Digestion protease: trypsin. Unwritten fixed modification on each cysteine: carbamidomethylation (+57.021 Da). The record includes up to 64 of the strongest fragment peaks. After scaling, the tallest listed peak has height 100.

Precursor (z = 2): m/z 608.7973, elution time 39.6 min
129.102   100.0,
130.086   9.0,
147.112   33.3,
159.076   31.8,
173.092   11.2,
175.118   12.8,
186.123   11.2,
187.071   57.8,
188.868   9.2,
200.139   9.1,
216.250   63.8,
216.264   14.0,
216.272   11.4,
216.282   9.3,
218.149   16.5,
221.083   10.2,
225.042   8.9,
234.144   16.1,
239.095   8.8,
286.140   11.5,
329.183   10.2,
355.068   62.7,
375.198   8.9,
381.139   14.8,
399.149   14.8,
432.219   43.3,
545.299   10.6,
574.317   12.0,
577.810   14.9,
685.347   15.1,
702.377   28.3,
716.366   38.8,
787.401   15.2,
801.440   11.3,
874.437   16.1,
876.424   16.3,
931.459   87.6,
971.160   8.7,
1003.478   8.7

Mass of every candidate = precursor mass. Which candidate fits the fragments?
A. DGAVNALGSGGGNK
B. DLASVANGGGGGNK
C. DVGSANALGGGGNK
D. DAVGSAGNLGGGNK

D, sequence DAVGSAGNLGGGNK.

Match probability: 99%
Explained peaks:
- y1-H2O, 129.102
- y1-NH3, 130.086
- y1, 147.112
- a2, 159.076
- b2, 187.071
- b3, 286.140
- y4, 375.198
- y5, 432.219
- y6, 545.299
- y8, 716.366
- y9, 787.401
- y10, 874.437
- y11, 931.459